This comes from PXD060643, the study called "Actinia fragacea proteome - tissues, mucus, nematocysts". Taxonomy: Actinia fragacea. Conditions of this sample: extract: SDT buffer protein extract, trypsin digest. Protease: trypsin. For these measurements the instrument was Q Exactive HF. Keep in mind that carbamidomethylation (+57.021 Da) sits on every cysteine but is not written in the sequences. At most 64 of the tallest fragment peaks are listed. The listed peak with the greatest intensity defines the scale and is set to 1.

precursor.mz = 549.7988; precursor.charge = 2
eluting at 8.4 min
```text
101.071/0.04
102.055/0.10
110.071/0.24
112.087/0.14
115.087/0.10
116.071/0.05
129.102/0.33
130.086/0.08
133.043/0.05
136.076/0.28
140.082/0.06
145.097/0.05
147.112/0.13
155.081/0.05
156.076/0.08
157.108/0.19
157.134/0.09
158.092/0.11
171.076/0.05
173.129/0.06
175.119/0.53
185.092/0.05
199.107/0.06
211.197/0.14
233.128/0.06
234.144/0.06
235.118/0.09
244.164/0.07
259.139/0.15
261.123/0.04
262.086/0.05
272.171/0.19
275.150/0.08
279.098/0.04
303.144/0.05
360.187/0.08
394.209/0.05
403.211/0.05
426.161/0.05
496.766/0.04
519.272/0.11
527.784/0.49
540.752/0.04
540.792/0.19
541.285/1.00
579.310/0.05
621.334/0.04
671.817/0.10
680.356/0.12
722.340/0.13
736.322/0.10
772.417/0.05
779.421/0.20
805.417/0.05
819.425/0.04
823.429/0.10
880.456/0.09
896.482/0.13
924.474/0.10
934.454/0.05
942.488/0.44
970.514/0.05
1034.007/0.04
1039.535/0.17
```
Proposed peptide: RYVTTTTTR - near certain, 99%
Modifications: none
Formula: C46H79N15O16
Calculated monoisotopic mass: 1097.5829 Da
Precursor error: +0.1 ppm
Backbone bonds with an ion: 7 of 8
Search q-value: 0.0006
Observed mass: 1097.583 Da
Residues the ladder does not order: none
Assigned peaks: 175.119 -> y1, 579.310 -> y5, 680.356 -> y6, 779.421 -> y7, 942.488 -> y8, 621.334 -> b5, 823.429 -> b7, 924.474 -> b8, 157.108 -> y1-H2O, 158.092 -> y1-NH3, 259.139 -> y2-NH3, 360.187 -> y3-NH3, 303.144 -> b2-NH3, 805.417 -> b7-H2O, 403.211 -> b7-H2O++, 896.482 -> a8, 540.792 -> precursor-H2O++, 541.285 -> precursor-NH3++, 112.087 -> R-NH3 immonium, 136.076 -> Y immonium